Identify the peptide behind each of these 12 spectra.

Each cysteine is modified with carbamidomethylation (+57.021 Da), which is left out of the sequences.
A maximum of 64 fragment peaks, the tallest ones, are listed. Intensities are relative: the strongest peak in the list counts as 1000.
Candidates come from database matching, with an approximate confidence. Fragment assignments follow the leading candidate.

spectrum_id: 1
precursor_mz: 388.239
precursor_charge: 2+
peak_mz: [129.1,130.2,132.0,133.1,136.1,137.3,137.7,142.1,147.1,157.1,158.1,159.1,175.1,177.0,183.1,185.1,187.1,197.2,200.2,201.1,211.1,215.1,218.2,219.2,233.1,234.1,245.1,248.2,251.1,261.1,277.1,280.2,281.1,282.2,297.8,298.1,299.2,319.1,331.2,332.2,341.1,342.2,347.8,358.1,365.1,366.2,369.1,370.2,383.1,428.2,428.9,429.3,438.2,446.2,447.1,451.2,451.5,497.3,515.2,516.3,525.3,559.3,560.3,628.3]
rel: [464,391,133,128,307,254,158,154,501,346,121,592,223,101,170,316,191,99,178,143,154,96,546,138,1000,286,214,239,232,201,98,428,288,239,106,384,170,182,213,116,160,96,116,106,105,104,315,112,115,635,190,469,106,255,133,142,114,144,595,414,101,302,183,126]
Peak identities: 233.1 a2; 428.2 y4; 515.2 y5; 218.2 y2; 147.1 y1; 129.1 y1-H2O; 331.2 y3; 261.1 b2; 628.3 y6
Peptide call: FISPLAK, probability 99%
Modifications: none
Explained intensity: 28%
Species: Trichodesmium erythraeum
Observed mass: 774.463 Da

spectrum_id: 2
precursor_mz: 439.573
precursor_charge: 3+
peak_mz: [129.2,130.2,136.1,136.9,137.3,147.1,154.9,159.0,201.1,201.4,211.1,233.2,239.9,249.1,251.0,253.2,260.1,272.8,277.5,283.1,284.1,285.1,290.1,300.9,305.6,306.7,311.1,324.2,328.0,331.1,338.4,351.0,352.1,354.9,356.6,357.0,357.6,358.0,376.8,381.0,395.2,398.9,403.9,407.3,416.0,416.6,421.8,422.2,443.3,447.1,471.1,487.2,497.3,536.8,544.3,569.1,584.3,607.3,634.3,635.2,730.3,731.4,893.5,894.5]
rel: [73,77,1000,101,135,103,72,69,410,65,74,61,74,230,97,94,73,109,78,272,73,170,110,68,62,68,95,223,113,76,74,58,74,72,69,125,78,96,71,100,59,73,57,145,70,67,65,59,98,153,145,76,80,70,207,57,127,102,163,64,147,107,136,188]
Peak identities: 136.1 Y immonium; 283.1 a2; 544.3 y4; 730.3 y6; 407.3 y3; 893.5 y7; 272.8 y4++; 147.1 y1; 311.1 b2; 260.1 y2
Peptide call: FYIYSVHFIK, probability 99%
Modifications: none
Explained intensity: 30%
Species: Trichodesmium erythraeum
Observed mass: 1315.697 Da

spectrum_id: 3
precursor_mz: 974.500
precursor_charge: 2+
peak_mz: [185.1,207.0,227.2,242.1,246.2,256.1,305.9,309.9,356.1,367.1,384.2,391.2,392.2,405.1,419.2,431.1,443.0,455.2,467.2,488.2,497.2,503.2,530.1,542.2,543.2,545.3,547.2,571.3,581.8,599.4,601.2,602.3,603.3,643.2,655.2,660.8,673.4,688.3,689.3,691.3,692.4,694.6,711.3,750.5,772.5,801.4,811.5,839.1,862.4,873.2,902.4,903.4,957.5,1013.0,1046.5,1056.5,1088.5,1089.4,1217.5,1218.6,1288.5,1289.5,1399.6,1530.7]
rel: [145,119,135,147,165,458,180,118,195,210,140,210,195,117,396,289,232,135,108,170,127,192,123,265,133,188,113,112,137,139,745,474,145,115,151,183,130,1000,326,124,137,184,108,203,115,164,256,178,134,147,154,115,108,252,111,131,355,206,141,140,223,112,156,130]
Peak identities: 688.3 y6; 601.2 y5; 256.1 b3; 419.2 b4; 1088.5 y10; 689.3 y6 13C; 1288.5 y12; 391.2 a4; 1089.4 y10 13C; 246.2 y2; 801.4 y7; 1399.6 y13-NH3; 902.4 y8; 185.1 b2; 1217.5 y11; 1289.5 y12 13C; 1046.5 b10
Peptide call: IAAYLQAEGETISPEEVK, probability 99%
Modifications: none
Explained intensity: 40%
Species: Trichodesmium erythraeum
Observed mass: 1946.985 Da

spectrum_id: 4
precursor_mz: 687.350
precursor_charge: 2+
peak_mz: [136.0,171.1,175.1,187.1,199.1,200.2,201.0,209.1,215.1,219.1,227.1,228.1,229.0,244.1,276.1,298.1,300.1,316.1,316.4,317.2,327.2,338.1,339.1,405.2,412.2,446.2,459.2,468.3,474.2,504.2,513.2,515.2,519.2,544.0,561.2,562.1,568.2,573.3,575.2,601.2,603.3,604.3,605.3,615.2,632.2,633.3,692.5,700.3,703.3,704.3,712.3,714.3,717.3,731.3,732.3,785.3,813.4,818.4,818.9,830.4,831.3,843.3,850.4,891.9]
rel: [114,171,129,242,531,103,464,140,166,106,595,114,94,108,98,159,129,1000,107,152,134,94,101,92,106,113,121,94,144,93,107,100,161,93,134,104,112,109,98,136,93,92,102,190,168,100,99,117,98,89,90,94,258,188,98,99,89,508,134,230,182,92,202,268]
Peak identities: 316.1 y3; 199.1 b2; 201.0 y2-H2O; 717.3 b7; 830.4 b8; 171.1 a2; 298.1 y3-H2O; 474.2 b5; 327.2 b4; 700.3 b7-NH3; 446.2 a5; 219.1 y2; 603.3 b6; 813.4 b8-NH3
Peptide call: VVAGFENIVEPEA, probability 99%
Modifications: none
Explained intensity: 34%
Species: Trichodesmium erythraeum
Observed mass: 1372.685 Da

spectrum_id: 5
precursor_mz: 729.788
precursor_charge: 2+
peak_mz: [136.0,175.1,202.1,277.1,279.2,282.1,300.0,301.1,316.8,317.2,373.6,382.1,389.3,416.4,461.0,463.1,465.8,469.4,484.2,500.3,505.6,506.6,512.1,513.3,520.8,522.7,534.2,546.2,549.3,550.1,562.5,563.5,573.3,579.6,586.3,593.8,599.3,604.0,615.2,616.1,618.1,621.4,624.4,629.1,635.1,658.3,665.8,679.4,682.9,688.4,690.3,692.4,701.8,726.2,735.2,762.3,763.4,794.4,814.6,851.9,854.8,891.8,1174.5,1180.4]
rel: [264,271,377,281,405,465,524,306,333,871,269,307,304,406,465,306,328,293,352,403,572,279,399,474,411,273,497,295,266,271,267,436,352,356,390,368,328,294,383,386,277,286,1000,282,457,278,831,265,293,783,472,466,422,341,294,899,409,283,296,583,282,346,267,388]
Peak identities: 317.2 y3; 549.3 b5; 679.4 b6-NH3
Peptide call: SM(+15.99)ANEFEDTTPNS, probability 90%
Modifications: oxidation on M2
Explained intensity: 6%
Species: Trichodesmium erythraeum
Observed mass: 1457.561 Da

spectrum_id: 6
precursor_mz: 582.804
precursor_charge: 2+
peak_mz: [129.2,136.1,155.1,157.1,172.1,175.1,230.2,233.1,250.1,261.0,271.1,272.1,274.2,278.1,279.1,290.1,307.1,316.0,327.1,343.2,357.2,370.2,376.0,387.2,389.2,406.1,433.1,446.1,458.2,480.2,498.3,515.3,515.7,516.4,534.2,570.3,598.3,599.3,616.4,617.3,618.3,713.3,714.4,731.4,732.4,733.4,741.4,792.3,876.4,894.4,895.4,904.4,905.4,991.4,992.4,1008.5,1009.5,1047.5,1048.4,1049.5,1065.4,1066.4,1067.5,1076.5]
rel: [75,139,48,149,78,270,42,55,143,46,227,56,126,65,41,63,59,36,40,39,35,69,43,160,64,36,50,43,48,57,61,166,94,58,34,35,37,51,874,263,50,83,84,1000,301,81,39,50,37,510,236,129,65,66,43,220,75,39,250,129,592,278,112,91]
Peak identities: 731.4 y6; 616.4 y5; 1065.4 y9; 894.4 y7; 732.4 y6 13C; 1066.4 y9 13C; 175.1 y1; 617.3 y5 13C; 1048.4 y9-NH3; 895.4 y7 13C; 271.1 b3; 1008.5 y8; 515.3 y4; 387.2 y3; 157.1 b2; 136.1 Y immonium; 1049.5 y9-NH3 13C; 274.2 y2; 714.4 y6-NH3; 713.3 y6-H2O; 1009.5 y8 13C; 129.2 a2; 370.2 y3-NH3; 991.4 y8-NH3; 498.3 y4-NH3; 599.3 y5-NH3; 992.4 y8-NH3 13C; 1047.5 y9-H2O; 598.3 y5-H2O; 876.4 y7-H2O; 406.1 a4
Peptide call: VGNYDTQLVR, probability 99%
Modifications: none
Explained intensity: 77%
Species: Trichodesmium erythraeum
Observed mass: 1163.593 Da

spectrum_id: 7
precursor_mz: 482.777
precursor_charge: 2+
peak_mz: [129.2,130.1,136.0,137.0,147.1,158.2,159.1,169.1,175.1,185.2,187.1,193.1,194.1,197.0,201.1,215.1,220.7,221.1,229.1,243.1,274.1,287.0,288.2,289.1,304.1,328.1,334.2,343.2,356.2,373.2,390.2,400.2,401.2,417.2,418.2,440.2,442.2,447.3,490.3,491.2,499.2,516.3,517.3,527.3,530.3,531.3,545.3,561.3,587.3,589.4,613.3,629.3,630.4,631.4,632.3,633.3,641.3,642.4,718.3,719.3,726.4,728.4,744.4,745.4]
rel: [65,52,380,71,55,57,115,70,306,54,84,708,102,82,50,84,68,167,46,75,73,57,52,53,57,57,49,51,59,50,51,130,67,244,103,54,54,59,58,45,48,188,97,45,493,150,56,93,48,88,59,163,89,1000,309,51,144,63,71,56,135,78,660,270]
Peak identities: 631.4 y5; 193.1 a2; 744.4 y6; 530.3 y4; 136.0 Y immonium; 632.3 y5 13C; 175.1 y1; 745.4 y6 13C; 417.2 y3; 221.1 b2; 531.3 y4 13C; 726.4 y6-H2O; 400.2 y3-NH3; 613.3 y5-H2O; 304.1 y2; 334.2 b3
Peptide call: GYLTLLER, probability 99%
Modifications: none
Explained intensity: 60%
Species: Trichodesmium erythraeum
Observed mass: 963.539 Da

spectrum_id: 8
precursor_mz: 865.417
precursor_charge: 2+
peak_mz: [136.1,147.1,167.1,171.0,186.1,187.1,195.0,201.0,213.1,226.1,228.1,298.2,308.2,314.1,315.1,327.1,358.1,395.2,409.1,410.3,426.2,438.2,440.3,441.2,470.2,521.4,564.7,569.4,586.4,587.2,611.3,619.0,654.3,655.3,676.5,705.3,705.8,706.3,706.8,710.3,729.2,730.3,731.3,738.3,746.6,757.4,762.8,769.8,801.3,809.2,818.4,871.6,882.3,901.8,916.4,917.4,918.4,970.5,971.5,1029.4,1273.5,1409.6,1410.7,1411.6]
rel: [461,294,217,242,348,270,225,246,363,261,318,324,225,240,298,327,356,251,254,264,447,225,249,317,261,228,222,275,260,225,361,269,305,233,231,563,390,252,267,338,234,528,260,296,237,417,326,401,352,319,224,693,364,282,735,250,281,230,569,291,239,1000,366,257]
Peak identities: 916.4 y8; 730.3 y6; 136.1 Y immonium; 213.1 b2-H2O; 801.3 y7; 228.1 y2-H2O; 441.2 b4-NH3; 147.1 y1; 1029.4 y9; 569.4 b5-H2O; 731.3 y6 13C; 409.1 y3; 917.4 y8 13C; 440.3 b4-H2O
Peptide call: ETINENLDAGTYYVK, probability 99%
Modifications: none
Explained intensity: 24%
Species: Trichodesmium erythraeum
Observed mass: 1728.819 Da

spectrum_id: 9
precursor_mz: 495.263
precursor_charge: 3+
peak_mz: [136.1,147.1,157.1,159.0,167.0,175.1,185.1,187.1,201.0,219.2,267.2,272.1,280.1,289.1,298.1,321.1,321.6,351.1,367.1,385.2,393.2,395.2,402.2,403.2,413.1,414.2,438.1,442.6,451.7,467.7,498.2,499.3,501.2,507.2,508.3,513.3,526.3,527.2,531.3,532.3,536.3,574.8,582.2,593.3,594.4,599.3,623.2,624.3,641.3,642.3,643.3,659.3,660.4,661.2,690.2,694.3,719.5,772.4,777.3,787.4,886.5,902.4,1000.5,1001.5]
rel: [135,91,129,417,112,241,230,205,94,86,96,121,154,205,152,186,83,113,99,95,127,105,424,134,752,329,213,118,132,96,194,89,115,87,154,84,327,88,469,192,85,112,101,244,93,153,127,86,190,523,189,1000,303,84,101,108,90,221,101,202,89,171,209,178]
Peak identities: 659.3 y5; 413.1 b8++; 642.3 y5-NH3; 531.3 y4; 402.2 y3; 159.0 a2; 660.4 y5 13C; 175.1 y1; 772.4 y6; 1000.5 y8; 289.1 y2; 187.1 b2; 532.3 y4 13C; 641.3 y5-H2O; 643.3 y5-NH3 13C; 599.3 b6; 403.2 y3 13C; 157.1 y1-H2O; 694.3 b7-H2O; 385.2 y3-NH3; 513.3 y4-H2O
Peptide call: DAPSLDLIQELNR, probability 99%
Modifications: none
Explained intensity: 52%
Species: Trichodesmium erythraeum
Observed mass: 1482.767 Da

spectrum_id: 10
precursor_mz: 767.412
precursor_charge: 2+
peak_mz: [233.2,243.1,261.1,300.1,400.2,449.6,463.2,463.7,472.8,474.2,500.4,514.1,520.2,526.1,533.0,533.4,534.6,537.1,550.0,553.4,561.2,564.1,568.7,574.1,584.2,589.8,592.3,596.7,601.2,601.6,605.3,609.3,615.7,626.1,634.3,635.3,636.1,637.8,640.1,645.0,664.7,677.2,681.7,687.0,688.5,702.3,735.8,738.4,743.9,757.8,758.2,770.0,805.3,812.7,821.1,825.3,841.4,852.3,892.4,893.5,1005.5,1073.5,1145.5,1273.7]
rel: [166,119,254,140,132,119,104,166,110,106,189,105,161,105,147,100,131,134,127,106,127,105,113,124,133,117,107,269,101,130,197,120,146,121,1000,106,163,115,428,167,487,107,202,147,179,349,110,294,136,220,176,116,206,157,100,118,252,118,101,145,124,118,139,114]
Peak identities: 261.1 b2; 500.4 y4; 233.2 a2; 243.1 b2-H2O; 1073.5 y9; 1273.7 y11
Peptide call: FIEATEETLPQKK, probability 85%
Modifications: none
Explained intensity: 9%
Species: Trichodesmium erythraeum
Observed mass: 1532.809 Da

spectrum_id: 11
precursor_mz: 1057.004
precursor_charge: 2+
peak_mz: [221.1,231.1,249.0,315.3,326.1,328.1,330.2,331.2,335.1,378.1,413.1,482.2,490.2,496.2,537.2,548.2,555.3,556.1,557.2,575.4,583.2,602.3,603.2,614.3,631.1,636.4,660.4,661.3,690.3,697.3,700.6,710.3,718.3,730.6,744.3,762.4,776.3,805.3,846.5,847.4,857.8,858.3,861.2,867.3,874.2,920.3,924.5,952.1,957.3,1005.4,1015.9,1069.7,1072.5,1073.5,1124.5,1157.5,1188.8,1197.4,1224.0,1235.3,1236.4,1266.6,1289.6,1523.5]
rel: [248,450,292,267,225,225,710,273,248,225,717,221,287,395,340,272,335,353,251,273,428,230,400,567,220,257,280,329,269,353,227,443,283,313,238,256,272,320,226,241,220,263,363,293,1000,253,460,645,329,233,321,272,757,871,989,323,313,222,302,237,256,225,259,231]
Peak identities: 1072.5 y10; 330.2 b3-H2O; 231.1 b2-H2O; 603.2 y5; 537.2 y10++; 249.0 b2; 490.2 y4; 660.4 y6; 221.1 a2; 846.5 y8
Peptide call: FTVETEGNYPEADGLLTEK, probability 90%
Modifications: none
Explained intensity: 18%
Species: Trichodesmium erythraeum
Observed mass: 2111.993 Da

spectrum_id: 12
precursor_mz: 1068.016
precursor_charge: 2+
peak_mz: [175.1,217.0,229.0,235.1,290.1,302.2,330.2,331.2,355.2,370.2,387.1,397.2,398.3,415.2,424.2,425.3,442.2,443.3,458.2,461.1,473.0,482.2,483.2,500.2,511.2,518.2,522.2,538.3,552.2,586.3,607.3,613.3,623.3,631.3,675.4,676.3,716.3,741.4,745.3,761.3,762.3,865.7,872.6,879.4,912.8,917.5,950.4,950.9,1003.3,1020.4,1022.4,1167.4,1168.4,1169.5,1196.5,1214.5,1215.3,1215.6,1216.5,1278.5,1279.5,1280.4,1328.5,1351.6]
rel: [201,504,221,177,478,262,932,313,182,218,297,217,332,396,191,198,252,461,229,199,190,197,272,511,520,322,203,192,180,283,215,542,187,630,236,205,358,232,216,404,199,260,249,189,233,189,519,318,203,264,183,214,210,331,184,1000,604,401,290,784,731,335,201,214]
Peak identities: 330.2 b3; 1278.5 y11; 1279.5 y11 13C; 631.3 b6; 613.3 b6-H2O; 217.0 b2; 443.3 b4; 716.3 a7; 302.2 a3; 522.2 y4; 425.3 b4-H2O
Peptide call: SELIMGLIPAESNEEM(+15.99)VEK, probability 85%
Modifications: oxidation on M16
Explained intensity: 27%
Species: Trichodesmium erythraeum
Observed mass: 2134.017 Da

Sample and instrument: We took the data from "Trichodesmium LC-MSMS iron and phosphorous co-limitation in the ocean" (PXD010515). The biological source of the sample is Trichodesmium erythraeum IMS101. Recorded for this sample: strain: IMS101. Peptides were generated by digestion with trypsin. Measured on Orbitrap Fusion. Expect fragment mass errors of up to 0.5 m/z.